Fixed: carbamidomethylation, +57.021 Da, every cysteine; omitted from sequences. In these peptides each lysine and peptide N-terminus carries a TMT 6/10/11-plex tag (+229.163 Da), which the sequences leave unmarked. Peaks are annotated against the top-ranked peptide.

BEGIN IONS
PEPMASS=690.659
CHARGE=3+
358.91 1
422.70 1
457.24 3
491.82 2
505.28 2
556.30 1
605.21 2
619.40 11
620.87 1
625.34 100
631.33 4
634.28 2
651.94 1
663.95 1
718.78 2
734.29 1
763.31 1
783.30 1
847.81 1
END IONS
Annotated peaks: no assignments
Leading candidate: unassigned
Measured neutral mass: 2068.955 Da

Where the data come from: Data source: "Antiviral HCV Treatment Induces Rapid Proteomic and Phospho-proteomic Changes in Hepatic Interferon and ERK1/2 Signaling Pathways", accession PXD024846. The material is from Homo sapiens. The sample: material: liver biopsy; clinical group: chronic hepatitis C virus infection; treatment: before and after direct-acting antiviral therapy mixed in TMT plex. MS instrument: Orbitrap Fusion. Fragment tolerance: 0.5 m/z.